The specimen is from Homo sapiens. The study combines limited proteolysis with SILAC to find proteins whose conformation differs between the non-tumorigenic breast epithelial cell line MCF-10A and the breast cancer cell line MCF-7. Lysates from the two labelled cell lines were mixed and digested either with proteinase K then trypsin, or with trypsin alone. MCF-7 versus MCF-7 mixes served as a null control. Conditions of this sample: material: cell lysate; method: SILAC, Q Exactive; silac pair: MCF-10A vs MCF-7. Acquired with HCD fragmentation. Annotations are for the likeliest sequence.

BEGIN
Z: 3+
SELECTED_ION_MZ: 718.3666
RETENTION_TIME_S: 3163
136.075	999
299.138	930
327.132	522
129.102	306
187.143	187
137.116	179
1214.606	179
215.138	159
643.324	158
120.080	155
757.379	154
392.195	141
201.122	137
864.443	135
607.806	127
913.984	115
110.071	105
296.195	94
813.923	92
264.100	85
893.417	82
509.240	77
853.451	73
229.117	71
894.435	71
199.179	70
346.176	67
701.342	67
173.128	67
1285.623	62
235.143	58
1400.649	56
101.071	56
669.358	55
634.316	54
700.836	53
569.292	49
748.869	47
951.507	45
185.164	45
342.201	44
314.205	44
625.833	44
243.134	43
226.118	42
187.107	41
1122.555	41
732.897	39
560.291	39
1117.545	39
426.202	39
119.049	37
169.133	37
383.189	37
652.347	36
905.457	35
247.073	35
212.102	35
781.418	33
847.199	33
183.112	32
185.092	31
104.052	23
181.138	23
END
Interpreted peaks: 104.052 = imm(M) | 110.071 = imm(H) | 120.080 = imm(F) | 136.075 = imm(Y) | 173.128 = int(VT-CO) | 183.112 = int(VT-H2O) | 187.143 = int(TI-CO) | 201.122 = int(VT) | 215.138 = int(TI) | 226.118 = int(APG) | 229.117 = int(ID) | 247.073 = y2-NH3 | 264.100 = y2 | 296.195 = int(VTI-H2O) | 299.138 = a2 | 314.205 = int(VTI) | 327.132 = b2 | 342.201 = int(IID) | 392.195 = y3 | 426.202 = b3 | 509.240 = b4-H2O | 607.806 = y10 2+ | 634.316 = y11-H2O 2+ | 643.324 = y11 2+ | 652.347 = y5 | 700.836 = y12 2+ | 701.342 = y12 2+ isotope | 748.869 = y13-NH3 2+ | 757.379 = y13 2+ | 813.923 = y14 2+ | 864.443 = y15 2+ | 905.457 = y7-H2O | 913.984 = y16 2+ | 1117.545 = y9 | 1214.606 = y10
ID: YYVTIIDAPGHRDFIKNM
Confidence: very strong
Alternative assignments: n/a
Elemental formula: C99H149N25O27S | Observed mass: 2152.078 Da | Order taken from the database: G10-D13, F14-I15, N17-M18